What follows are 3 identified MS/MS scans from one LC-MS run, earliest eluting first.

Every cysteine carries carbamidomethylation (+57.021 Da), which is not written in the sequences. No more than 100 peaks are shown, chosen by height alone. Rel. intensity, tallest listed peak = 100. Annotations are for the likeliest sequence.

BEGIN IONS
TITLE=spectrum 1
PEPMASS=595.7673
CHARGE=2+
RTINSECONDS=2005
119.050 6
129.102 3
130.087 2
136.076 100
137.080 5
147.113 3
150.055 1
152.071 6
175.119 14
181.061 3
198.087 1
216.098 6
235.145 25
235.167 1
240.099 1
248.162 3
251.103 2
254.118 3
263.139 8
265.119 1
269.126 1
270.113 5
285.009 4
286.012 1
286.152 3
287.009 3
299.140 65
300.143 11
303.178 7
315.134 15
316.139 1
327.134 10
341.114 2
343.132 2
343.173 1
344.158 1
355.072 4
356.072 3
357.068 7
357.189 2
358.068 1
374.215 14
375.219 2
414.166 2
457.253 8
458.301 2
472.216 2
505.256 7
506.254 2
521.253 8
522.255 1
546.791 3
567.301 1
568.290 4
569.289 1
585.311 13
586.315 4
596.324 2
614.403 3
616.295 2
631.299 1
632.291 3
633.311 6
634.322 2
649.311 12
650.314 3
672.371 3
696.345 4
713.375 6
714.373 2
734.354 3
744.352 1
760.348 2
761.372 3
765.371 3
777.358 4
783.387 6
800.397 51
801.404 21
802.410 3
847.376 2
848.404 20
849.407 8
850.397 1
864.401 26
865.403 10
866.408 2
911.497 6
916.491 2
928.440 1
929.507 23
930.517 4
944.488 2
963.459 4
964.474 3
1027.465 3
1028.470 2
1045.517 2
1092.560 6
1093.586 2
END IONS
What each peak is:
mz,ion
136.076,imm Y
137.080,imm Y iso1
175.119,y1
198.087,SQ-18 internal
216.098,SQ internal
251.103,YS internal
286.152,y2-17
299.140,a2
300.143,a2 iso1
303.178,y2
327.134,b2
344.158,SQQ internal
357.189,y3-17
374.215,y3
375.219,y3 iso1
414.166,b3
457.253,y4-64
521.253,y4
522.255,y4 iso1
585.311,y5-64
586.315,y5-64 iso1
649.311,y5
650.314,y5 iso1
713.375,y6-64
714.373,y6-64 iso1
760.348,y6-17
800.397,y7-64
801.404,y7-64 iso1
802.410,y7-64 iso2
847.376,y7-17
864.401,y7
865.403,y7 iso1
866.408,y7 iso2
1027.465,y8
1028.470,y8 iso1
Sequence: YYSQQM[+15.9949]AQR [very strong]

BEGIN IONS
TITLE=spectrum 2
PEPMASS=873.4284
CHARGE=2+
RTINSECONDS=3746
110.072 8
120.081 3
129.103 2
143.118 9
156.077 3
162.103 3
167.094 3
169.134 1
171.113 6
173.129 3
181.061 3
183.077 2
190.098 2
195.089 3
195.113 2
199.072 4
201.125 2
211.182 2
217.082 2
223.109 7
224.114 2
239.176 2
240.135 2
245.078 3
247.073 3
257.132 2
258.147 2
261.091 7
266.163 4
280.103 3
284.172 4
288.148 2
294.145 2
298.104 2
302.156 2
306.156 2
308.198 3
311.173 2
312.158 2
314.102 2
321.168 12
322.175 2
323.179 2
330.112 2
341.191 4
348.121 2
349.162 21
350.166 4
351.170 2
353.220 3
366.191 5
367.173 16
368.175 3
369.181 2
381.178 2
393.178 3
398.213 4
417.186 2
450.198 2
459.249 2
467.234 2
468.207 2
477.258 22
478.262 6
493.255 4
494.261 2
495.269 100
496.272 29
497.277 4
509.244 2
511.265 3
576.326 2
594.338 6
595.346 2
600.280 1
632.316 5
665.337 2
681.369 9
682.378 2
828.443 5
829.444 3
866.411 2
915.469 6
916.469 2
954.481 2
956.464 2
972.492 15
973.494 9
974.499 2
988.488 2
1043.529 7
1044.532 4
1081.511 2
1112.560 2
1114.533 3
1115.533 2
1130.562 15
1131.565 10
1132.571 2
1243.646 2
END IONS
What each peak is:
mz,ion
110.072,imm H
120.081,imm F
129.103,y1-18
167.094,GH-28 internal
173.129,SI-28 internal
195.089,GH internal
199.072,ES-18 internal
201.125,SI internal
217.082,ES internal
261.091,ME internal
266.163,y2-18
284.172,y2
311.173,VPGG internal
330.112,MES-18 internal
341.191,y3
348.121,MES internal
349.162,PGGH internal
350.166,PGGH internal iso1
351.170,PGGH internal iso2
398.213,y4
495.269,y5
496.272,y5 iso1
497.277,y5 iso2
594.338,y6
595.346,y6 iso1
681.369,y7
682.378,y7 iso1
828.443,y8
829.444,y8 iso1
915.469,y9
916.469,y9 iso1
954.481,y10-18
972.492,y10
973.494,y10 iso1
974.499,y10 iso2
1043.529,y11
1044.532,y11 iso1
1112.560,y12-18
1130.562,y12
1131.565,y12 iso1
1132.571,y12 iso2
1243.646,y13
Sequence: [+42.0106]-LMESISAGSFSVPGGHK [very strong]

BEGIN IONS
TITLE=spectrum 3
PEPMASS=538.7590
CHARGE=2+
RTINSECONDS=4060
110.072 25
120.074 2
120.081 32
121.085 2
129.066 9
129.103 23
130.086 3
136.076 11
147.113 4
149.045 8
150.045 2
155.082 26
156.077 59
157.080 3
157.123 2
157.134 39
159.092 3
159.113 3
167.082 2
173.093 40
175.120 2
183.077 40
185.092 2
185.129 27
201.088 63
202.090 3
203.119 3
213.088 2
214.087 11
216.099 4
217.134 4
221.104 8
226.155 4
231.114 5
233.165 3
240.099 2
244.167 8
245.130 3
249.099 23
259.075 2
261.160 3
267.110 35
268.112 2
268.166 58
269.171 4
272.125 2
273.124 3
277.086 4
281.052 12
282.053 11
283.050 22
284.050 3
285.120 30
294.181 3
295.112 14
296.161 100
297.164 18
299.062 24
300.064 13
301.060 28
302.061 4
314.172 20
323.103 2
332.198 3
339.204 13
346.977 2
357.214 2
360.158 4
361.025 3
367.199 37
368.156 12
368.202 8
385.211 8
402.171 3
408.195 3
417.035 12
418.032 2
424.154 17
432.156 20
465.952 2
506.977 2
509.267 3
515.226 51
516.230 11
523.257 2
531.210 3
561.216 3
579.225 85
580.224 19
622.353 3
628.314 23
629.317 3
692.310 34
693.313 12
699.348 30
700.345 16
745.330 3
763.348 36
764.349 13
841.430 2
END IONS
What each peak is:
mz,ion
110.072,imm H
120.081,imm F
121.085,imm F iso1
156.077,y1
157.080,y1 iso1
157.134,AI-28 internal
173.093,a2
183.077,b2-18
185.129,AI internal
201.088,b2
202.090,b2 iso1
233.165,IF-28 internal
259.075,M[+15.9949]E-18 internal
261.160,IF internal
267.110,y2-18
268.112,y2-18 iso1
277.086,M[+15.9949]E internal
285.120,y2
295.112,FM[+15.9949] internal
296.161,b3-18
297.164,b3-18 iso1
314.172,b3
332.198,AIF internal
357.214,a4
367.199,b4-18
368.156,y3-64
368.202,b4-18 iso1
385.211,b4
408.195,IFM[+15.9949] internal
424.154,FM[+15.9949]E internal
432.156,y3
515.226,y4-64
516.230,y4-64 iso1
561.216,y4-18
579.225,y4
580.224,y4 iso1
628.314,y5-64
629.317,y5-64 iso1
692.310,y5
693.313,y5 iso1
699.348,y6-64
745.330,y6-18
763.348,y6
764.349,y6 iso1
Sequence: EAIAIFM[+15.9949]EH [very strong]

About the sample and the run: organism=Homo sapiens. For these spectra the fragmentation method was HCD.